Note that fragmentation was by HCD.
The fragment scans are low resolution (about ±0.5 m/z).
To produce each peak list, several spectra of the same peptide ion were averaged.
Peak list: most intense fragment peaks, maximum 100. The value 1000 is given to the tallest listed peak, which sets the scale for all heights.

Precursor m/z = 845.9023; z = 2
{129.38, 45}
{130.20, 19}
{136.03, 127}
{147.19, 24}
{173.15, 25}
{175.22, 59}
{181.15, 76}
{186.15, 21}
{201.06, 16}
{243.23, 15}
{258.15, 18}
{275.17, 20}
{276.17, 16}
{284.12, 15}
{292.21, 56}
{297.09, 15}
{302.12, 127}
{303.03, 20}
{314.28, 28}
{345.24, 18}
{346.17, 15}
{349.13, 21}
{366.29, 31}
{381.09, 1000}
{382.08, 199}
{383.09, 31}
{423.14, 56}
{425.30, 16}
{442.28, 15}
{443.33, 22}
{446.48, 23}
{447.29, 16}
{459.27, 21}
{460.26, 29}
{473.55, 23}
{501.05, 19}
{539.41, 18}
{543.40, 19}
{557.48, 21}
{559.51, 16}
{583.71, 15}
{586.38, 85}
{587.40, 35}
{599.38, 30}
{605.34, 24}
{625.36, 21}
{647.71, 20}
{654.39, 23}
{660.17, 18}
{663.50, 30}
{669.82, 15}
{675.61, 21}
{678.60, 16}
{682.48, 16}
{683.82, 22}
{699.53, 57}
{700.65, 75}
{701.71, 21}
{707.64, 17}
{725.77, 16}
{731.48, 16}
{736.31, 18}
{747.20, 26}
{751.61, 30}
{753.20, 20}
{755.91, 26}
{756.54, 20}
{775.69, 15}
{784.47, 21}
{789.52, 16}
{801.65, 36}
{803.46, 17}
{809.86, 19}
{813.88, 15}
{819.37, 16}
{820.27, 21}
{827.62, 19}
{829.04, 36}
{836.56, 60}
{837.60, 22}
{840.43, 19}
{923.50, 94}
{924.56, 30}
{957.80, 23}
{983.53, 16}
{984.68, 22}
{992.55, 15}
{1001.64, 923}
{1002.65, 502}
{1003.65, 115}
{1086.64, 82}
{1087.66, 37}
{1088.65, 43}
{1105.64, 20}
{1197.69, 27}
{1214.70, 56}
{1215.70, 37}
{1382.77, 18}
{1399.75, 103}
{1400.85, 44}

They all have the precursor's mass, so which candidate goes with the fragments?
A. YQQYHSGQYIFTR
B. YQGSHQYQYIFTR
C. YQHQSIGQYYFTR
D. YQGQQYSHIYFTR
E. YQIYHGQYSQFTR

Option D. Count of matched b and y ions: 11 for A, 12 for B, 9 for C, 17 for D and 8 for E.

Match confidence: 0.99
Identified fragments: 175.22 y1, 275.17 b2-NH3, 292.21 b2, 349.13 b3, 459.27 b4-H2O, 460.26 b4-NH3, 586.38 y4, 605.34 b5, 699.53 y5, 836.56 y6, 837.60 y6 13C, 923.50 y7, 924.56 y7 13C, 1086.64 y8, 1088.65 b9-NH3, 1105.64 b9, 1197.69 y9-NH3, 1214.70 y9, 1215.70 y9 13C, 1399.75 y11, 1400.85 y11 13C